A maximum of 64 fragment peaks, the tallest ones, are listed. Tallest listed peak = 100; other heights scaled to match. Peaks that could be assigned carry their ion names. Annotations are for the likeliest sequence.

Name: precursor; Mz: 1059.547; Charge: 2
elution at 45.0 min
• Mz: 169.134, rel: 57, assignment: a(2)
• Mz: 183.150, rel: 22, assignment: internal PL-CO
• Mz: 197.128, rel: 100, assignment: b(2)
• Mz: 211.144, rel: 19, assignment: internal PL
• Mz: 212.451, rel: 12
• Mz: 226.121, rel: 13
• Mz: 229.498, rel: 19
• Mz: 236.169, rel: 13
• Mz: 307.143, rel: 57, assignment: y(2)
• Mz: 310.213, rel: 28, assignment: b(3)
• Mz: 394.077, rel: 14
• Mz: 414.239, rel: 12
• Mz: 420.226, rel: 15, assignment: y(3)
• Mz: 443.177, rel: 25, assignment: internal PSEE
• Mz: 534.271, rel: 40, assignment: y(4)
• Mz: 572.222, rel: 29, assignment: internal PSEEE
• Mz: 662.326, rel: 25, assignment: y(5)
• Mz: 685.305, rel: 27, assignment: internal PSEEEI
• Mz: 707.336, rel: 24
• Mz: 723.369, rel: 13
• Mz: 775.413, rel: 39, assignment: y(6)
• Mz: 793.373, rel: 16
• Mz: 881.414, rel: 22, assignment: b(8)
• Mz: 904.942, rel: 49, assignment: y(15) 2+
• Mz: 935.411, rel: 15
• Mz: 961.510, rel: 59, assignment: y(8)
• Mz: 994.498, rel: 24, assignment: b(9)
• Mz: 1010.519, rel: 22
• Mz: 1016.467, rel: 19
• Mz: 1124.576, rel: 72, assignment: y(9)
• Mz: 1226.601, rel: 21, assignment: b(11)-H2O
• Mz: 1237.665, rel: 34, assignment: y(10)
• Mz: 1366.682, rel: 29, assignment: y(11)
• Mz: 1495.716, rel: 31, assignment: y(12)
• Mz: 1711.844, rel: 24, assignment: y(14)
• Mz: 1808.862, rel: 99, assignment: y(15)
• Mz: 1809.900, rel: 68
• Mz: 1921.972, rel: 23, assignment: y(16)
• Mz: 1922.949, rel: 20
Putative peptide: VPLPSEEEIYSVLQNIC[+57.0215]K [99%]
Modified residues: carbamidomethylation on C17 | Share of listed intensity explained: 78% | Bonds covered: 13 of 17 | Measured neutral mass: 2117.079 Da | Order not shown by the fragments: V1-P2, S5-E6, S11-V12, C17-K18

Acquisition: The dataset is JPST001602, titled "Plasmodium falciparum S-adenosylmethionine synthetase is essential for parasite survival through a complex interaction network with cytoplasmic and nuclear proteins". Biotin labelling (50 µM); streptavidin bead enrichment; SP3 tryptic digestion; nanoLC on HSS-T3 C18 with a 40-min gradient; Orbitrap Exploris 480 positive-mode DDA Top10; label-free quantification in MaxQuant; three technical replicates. The sample: organism: Plasmodium falciparum; strain: NF54; extract: streptavidin pull-down of biotinylated proteins; method: nanoLC-MS/MS Orbitrap Exploris 480 DDA positive mode. Digestion: trypsin. Peptide fragmentation: HCD.